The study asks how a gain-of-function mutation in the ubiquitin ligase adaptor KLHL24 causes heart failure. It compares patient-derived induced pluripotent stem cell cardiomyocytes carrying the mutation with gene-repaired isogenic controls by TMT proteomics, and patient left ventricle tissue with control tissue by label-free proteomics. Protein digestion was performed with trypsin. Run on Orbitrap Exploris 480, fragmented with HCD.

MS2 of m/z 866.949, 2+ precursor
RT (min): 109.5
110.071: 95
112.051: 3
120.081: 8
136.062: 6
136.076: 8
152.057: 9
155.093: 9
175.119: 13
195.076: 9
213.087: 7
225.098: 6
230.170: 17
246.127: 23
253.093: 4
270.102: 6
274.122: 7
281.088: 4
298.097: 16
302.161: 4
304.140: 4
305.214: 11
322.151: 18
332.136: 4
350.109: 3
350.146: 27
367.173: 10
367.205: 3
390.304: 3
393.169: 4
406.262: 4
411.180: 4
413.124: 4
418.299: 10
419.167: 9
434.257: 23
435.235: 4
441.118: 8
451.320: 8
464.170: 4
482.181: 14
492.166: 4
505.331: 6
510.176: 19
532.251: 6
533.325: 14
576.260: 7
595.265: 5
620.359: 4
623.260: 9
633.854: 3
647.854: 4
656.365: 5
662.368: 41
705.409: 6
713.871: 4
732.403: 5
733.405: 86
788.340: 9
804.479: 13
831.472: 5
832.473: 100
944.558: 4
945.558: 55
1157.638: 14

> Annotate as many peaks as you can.
576.260 (y_4), 788.340 (y_6), 434.257 (b_1), 533.325 (b_2), 662.368 (b_3), 733.405 (b_4), 832.473 (b_5), 945.558 (b_6), 1157.638 (b_8), 647.854 (b_9++), 406.262 (a_1), 505.331 (a_2), 705.409 (a_4), 804.479 (a_5), 213.087 (PD internal), 225.098 (DH-CO internal), 246.127 (C[Carbamidomethyl]I-CO internal), 253.093 (DH internal), 270.102 (HC[Carbamidomethyl]-CO internal), 274.122 (C[Carbamidomethyl]I internal), 298.097 (HC[Carbamidomethyl] internal), 350.146 (PDH internal), 411.180 (HC[Carbamidomethyl]I internal), 413.124 (DHC[Carbamidomethyl] internal), 510.176 (PDHC[Carbamidomethyl] internal), 623.260 (PDHC[Carbamidomethyl]I internal), 110.071 (imm(H)), 120.081 (imm(F)), 305.214 (cleaved tag)

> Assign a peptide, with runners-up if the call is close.
[TMTpro]-EVEAVIPDHC[Carbamidomethyl]IF
Reliability: very strong, 99%
Other possibilities: -

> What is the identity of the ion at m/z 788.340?
m/z 788.340 is assigned as y_6, that is, the last 6 residues (PDHCIF), charge 1+.

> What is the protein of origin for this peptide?
Trifunctional enzyme subunit alpha, mitochondrial (HADHA, P40939), residues 461 to 472.

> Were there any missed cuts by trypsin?
No missed sites.

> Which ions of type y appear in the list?
y4 and y6.